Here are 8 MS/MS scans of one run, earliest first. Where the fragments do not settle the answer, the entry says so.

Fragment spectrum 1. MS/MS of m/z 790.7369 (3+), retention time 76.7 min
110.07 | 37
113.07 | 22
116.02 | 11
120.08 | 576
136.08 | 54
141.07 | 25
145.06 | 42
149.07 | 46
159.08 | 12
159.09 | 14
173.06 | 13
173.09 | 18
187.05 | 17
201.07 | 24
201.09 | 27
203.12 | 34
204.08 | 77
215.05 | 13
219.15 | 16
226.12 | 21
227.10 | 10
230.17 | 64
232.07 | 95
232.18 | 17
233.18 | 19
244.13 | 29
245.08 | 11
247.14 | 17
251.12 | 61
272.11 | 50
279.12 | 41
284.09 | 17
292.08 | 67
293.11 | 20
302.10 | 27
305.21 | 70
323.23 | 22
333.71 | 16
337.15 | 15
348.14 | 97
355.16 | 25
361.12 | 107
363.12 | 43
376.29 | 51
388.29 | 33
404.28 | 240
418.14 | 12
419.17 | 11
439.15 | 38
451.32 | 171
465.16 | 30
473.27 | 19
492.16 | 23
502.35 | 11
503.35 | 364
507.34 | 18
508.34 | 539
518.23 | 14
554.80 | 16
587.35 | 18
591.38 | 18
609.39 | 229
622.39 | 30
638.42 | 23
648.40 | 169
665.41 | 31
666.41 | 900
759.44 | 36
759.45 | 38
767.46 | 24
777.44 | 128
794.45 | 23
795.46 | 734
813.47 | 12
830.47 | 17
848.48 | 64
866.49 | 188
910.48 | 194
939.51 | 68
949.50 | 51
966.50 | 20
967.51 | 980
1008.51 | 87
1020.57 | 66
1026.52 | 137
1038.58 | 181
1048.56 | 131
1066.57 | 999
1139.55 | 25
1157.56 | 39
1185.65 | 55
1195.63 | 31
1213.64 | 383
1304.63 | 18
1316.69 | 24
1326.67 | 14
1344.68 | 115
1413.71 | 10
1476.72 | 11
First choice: [TMTpro]-VVYEN[Deamidated]GVFMC[Carbamidomethyl]AEGTGK[TMTpro]
How sure: 98%
Mass error: -0.2 ppm; From protein: Dihydropyrimidinase-related protein 5 (Dpysl5, Q9JHU0); Residues: 445-460
Interpreted peaks:
imm F	120.08
imm Y	136.08
int GT-H2O	141.07
int N[Deamidated]G-CO	145.06
int GT	159.08
int N[Deamidated]G	173.06
int AE-CO	173.09
int AE	201.09
int C[Carbamidomethyl]A-CO	204.08
int VF-CO	219.15
int C[Carbamidomethyl]A	232.07
int EN[Deamidated]	245.08
int VF	247.14
int FM-CO	251.12
int FM	279.12
int EN[Deamidated]G-H2O	284.09
int MC[Carbamidomethyl]	292.08
int YE	293.11
int EN[Deamidated]G	302.10
intact tag	305.21
y4++	333.71
int C[Carbamidomethyl]AE	361.12
int MC[Carbamidomethyl]A	363.12
a1+	376.29
b1+	404.28
int C[Carbamidomethyl]AEG	418.14
int FMC[Carbamidomethyl]	439.15
y1+	451.32
int YEN[Deamidated]G	465.16
int MC[Carbamidomethyl]AE	492.16
b2+	503.35
y2+	508.34
y3-H2O+	591.38
y3+	609.39
a3+	638.42
b3-H2O+	648.40
b3+	666.41
a4+	767.46
b4-H2O+	777.44
b4+	795.46
y6-H2O+	848.48
y6+	866.49
b5+	910.48
a6+	939.51
b6-H2O+	949.50
b6+	967.51
y7-H2O+	1008.51
y7+	1026.52
a7+	1038.58
b7-H2O+	1048.56
b7+	1066.57
y8-H2O+	1139.55
y8+	1157.56
a8+	1185.65
b8-H2O+	1195.63
b8+	1213.64
y9+	1304.63
a9+	1316.69
b9-H2O+	1326.67
b9+	1344.68

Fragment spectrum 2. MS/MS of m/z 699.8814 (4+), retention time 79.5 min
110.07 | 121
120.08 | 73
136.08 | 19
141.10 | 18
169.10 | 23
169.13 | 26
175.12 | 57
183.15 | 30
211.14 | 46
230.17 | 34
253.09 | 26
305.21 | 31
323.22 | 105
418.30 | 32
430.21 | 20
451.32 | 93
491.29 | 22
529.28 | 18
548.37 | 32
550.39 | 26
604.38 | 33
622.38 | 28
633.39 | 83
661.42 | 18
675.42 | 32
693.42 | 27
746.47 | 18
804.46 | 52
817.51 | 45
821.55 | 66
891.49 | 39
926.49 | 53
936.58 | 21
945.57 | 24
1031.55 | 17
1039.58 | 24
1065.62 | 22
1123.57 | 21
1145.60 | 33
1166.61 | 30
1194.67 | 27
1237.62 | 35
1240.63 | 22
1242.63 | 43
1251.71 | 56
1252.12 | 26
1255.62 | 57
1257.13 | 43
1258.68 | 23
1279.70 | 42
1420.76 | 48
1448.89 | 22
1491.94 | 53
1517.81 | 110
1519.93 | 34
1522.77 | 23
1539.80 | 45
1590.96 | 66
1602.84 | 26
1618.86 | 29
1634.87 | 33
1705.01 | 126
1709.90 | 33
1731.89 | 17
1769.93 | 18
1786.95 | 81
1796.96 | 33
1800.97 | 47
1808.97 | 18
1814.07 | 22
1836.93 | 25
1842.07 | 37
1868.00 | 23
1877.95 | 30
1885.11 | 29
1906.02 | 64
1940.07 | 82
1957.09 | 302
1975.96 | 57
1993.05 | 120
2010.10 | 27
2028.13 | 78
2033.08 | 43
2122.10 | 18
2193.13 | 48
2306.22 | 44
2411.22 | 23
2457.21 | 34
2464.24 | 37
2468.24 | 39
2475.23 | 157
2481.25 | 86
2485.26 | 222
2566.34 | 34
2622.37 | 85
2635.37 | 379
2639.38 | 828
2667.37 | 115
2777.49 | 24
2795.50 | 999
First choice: not identified

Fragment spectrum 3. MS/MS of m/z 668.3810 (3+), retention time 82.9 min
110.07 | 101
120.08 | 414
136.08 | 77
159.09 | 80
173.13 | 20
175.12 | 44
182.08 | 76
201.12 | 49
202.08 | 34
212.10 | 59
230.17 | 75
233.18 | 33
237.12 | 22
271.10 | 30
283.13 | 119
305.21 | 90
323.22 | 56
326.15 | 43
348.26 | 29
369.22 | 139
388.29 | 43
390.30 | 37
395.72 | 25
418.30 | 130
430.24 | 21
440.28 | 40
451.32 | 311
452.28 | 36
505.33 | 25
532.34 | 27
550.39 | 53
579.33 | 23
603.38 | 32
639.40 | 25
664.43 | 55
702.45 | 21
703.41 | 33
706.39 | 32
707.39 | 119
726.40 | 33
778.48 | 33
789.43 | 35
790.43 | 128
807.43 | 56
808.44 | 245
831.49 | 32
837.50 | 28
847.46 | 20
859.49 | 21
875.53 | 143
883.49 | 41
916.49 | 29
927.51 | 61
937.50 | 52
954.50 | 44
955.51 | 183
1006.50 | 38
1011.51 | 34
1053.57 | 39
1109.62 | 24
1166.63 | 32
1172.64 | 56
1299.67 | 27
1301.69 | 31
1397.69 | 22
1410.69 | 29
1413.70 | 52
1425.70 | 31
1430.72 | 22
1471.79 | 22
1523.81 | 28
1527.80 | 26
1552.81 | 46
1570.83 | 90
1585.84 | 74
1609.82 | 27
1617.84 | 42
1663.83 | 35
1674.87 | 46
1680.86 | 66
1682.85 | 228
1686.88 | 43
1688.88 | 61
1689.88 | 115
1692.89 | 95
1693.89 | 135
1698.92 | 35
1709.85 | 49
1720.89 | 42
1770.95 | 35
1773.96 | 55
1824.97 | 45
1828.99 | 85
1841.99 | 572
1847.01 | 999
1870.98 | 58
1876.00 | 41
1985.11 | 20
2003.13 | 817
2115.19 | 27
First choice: [TMTpro]-INAVELAEGSLEK[TMTpro] and a sodium ion in place of a proton (+21.982 Da), position not fixed by the fragments
How sure: 40%
Interpreted peaks:
intact tag	305.21
a1+	390.30
b1+	418.30
y1+	451.32
b2+	532.34
b3+	603.38
b4+	702.45
b5+	831.49
y5+	837.50
b8+	1166.63
y8+	1172.64
y9+	1301.69
y11+	1471.79
b12+	1552.81
y12+	1585.84
precursor+	2003.13

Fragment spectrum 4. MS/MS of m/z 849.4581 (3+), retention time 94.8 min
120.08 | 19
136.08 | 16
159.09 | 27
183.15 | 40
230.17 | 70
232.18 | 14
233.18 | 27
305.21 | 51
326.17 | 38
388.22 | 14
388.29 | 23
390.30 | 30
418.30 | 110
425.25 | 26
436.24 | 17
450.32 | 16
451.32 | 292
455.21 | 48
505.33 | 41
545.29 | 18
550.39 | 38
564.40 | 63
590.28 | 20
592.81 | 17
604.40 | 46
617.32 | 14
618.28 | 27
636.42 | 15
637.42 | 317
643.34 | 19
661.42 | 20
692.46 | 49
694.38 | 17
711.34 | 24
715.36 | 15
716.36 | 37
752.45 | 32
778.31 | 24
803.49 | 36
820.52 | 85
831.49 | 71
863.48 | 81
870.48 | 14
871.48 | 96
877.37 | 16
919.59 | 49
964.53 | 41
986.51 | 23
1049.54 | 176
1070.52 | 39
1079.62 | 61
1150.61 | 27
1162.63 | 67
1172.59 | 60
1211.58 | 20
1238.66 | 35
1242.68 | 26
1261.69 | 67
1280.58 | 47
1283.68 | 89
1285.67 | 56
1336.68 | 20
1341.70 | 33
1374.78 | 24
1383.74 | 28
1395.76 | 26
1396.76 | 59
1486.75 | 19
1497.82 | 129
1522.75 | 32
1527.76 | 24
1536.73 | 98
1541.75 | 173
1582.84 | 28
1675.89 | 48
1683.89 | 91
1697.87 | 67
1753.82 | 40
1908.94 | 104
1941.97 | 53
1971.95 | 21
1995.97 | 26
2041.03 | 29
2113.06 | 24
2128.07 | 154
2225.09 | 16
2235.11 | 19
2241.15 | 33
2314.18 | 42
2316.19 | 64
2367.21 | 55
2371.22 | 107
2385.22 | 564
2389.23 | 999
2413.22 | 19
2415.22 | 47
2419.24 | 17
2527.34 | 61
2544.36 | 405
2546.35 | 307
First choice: [TMTpro]-ISVGSDADLVIWDPDSVK[TMTpro] with a sodium ion in place of a proton (+21.982 Da); the site is not settled
How sure: 90%
From protein: Dihydropyrimidinase-related protein 2 (Dpysl2, P47942); Residues: 401-418
Interpreted peaks:
imm W	159.09
intact tag	305.21
a1+	390.30
b1+	418.30
y5++	436.24
y1+	451.32
b2+	505.33
y2+	550.39
b3+	604.40
y3+	637.42
y8++	643.34
b4+	661.42
b6+	863.48
y5+	871.48
y6+	986.51
b8+	1049.54
b9+	1162.63
y7+	1172.59
b10+	1261.69
y8+	1285.67
b11+	1374.78
y10+	1497.82
b13+	1675.89
y12+	1683.89
precursor+	2546.35

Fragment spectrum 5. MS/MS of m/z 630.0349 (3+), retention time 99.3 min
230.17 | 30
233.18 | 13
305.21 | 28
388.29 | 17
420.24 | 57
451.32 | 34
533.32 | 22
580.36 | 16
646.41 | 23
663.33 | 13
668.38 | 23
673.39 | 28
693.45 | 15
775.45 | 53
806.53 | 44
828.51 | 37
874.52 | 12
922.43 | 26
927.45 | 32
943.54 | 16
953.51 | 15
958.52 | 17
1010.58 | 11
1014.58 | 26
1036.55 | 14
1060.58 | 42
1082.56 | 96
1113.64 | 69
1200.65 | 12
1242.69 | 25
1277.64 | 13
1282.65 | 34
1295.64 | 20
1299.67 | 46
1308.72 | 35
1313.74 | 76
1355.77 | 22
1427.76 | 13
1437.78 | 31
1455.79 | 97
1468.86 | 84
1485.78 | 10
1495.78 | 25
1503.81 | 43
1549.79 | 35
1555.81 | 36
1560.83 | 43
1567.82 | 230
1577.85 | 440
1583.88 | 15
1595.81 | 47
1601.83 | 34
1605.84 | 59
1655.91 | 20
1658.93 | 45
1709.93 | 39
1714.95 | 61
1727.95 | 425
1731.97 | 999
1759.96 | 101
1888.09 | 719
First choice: [TMTpro]-DLLEVADILEK[TMTpro] + a sodium ion in place of a proton (+21.982 Da) (site open)
How sure: 40%
Interpreted peaks:
intact tag	305.21
b1+	420.24
y1+	451.32
b2+	533.32
y2+	580.36
b3+	646.41
y3+	693.45
b4+	775.45
y4+	806.53
b5+	874.52
y5+	943.54
y6+	1014.58
b7+	1082.56
y7+	1113.64
y8+	1242.69
y9+	1355.77
b10+	1437.78
y10+	1468.86
precursor+	1888.09

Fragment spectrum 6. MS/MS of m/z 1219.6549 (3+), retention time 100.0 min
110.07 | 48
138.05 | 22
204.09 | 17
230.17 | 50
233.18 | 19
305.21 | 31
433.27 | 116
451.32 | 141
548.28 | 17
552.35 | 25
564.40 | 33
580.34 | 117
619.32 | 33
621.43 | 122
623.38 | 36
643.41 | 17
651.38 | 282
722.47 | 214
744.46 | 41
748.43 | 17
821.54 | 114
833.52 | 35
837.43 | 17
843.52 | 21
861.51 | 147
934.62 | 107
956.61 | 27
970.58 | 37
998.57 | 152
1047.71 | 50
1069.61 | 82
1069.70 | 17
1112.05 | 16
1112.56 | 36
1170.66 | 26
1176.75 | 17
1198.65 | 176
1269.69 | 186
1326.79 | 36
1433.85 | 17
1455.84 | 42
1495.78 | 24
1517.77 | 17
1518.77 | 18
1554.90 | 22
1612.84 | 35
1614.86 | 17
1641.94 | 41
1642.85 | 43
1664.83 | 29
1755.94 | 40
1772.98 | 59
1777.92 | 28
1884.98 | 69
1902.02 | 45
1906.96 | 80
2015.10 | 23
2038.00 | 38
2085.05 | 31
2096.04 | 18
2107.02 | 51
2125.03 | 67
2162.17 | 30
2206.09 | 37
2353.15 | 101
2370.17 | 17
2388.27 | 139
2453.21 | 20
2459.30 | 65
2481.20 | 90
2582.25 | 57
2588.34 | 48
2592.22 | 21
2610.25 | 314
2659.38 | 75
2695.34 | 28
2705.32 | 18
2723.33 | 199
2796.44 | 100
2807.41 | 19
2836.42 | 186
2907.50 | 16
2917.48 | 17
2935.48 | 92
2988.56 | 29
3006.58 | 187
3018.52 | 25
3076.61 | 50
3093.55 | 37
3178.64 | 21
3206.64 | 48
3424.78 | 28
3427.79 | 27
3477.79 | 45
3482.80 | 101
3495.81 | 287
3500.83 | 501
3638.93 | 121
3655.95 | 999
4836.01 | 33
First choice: [TMTpro]-QFAPIHAEAPEFIEMSVEQEILVTGIK[TMTpro] and a sodium ion in place of a proton (+21.982 Da), position not fixed by the fragments
How sure: 90%
Interpreted peaks:
imm H	110.07
intact tag	305.21
b1+	433.27
y1+	451.32
int PIHAE	548.28
a2+	552.35
y2+	564.40
b2+	580.34
int PIHAEA	619.32
y3+	621.43
a3+	623.38
b3+	651.38
y4+	722.47
b4+	748.43
y5+	821.54
a5+	833.52
b5+	861.51
y6+	934.62
a6+	970.58
b6+	998.57
y7+	1047.71
b7+	1069.61
a8+	1170.66
y8+	1176.75
b8+	1198.65
b9+	1269.69
y10+	1455.84
b11+	1495.78
b24++	1518.77
y11+	1554.90
y26++	1612.84
a12+	1614.86
y12+	1641.94
b12+	1642.85
b13+	1755.94
y13+	1772.98
b14+	1884.98
y14+	1902.02
y15+	2015.10
b16-H2O+	2085.05
y16+	2162.17
b18+	2353.15
y18+	2388.27
a19+	2453.21
y19+	2459.30
b19+	2481.20
a20+	2582.25
y20+	2588.34
b20-H2O+	2592.22
b20+	2610.25
y21+	2659.38
a21+	2695.34
b21-H2O+	2705.32
b21+	2723.33
y22+	2796.44
b22+	2836.42
a23+	2907.50
b23-H2O+	2917.48
b23+	2935.48
y24-H2O+	2988.56
y24+	3006.58
b24-H2O+	3018.52
b25+	3093.55
a26+	3178.64
b26+	3206.64

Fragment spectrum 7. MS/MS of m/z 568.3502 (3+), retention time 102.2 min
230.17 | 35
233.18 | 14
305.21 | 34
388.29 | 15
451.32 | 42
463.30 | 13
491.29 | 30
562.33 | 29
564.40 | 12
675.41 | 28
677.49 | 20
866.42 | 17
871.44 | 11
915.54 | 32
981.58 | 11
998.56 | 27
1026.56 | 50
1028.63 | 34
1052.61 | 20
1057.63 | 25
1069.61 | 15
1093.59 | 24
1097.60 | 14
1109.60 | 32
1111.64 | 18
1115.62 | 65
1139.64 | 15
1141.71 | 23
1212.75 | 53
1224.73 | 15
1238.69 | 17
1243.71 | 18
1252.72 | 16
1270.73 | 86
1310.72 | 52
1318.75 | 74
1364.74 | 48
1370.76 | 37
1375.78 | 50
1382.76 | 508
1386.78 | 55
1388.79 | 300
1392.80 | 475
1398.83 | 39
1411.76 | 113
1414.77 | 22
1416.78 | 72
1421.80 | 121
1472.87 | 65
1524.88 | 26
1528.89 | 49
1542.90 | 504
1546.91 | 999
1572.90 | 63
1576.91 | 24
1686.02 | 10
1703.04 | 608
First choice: [TMTpro]-WAIISELLK[TMTpro] plus a sodium ion in place of a proton (+21.982 Da), site not determined
How sure: 40%
Interpreted peaks:
intact tag	305.21
y1+	451.32
a1+	463.30
b1+	491.29
b2+	562.33
y2+	564.40
b3+	675.41
y3+	677.49
y5+	915.54
a6+	998.56
b6+	1026.56
y6+	1028.63
a7+	1111.64
b7+	1139.64
y7+	1141.71
y8+	1212.75
a8+	1224.73
b8+	1252.72
precursor+	1703.04

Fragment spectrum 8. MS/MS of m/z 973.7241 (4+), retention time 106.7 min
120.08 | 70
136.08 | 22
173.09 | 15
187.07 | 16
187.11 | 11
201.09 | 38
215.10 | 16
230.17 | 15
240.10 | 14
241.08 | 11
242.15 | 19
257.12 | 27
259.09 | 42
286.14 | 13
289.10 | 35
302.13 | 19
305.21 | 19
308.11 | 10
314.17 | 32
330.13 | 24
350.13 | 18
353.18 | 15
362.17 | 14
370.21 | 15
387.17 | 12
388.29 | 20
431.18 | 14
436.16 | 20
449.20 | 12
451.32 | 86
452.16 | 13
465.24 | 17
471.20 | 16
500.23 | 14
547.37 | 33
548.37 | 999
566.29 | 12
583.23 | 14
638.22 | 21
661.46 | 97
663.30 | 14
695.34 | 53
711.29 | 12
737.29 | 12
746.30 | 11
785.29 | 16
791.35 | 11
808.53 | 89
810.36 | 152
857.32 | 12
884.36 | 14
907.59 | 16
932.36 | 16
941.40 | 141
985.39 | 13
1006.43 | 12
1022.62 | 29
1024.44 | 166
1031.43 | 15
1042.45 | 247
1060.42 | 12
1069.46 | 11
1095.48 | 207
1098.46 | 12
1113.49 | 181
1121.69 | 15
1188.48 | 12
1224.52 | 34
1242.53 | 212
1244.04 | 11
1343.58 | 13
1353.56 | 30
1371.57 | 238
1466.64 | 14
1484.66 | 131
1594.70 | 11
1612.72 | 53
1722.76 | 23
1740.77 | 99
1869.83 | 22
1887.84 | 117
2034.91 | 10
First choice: [TMTpro]-C[Carbamidomethyl]TEDMTAEELQQFFC[Carbamidomethyl]QYGEVVDVFIPK[TMTpro]
How sure: 99%
Mass error: -0.8 ppm; From protein: TAR DNA-binding protein 43 (Tardbp, A0A8I6GLU8); Residues: 198-224
Interpreted peaks:
imm F	120.08
imm Y	136.08
int TA	173.09
int GE	187.07
int VD-CO	187.11
int AE	201.09
int VD	215.10
int EE-H2O	241.08
int LQ	242.15
int QQ	257.12
int EE	259.09
int GEV	286.14
int C[Carbamidomethyl]Q	289.10
int TAE	302.13
intact tag	305.21
int FC[Carbamidomethyl]	308.11
int VVD	314.17
int AEE	330.13
int YGE	350.13
int DVF	362.17
int LQQ	370.21
int TAEE	431.18
int FC[Carbamidomethyl]Q	436.16
int YGEV	449.20
y1+	451.32
int C[Carbamidomethyl]QY	452.16
b1+	465.24
int EELQ	500.23
y2+	548.37
b2+	566.29
int QFFC[Carbamidomethyl]	583.23
y3+	661.46
b3+	695.34
y4+	808.53
b4+	810.36
y5+	907.59
b5+	941.40
y6+	1022.62
b6-H2O+	1024.44
b6+	1042.45
b7-H2O+	1095.48
b7+	1113.49
y7+	1121.69
b8-H2O+	1224.52
b8+	1242.53
a9+	1343.58
b9-H2O+	1353.56
b9+	1371.57
b10-H2O+	1466.64
b10+	1484.66
b11-H2O+	1594.70
b11+	1612.72
b12-H2O+	1722.76
b12+	1740.77
b13-H2O+	1869.83
b13+	1887.84
b14+	2034.91

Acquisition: The origin of the sample is Rattus norvegicus. Sample conditions: material: hippocampus; time: young adult (8 weeks old at start); tmt mix: ethanol gavage and water gavage rats; fraction: 24. Digestion: trypsin. Instrument | Q Exactive HF.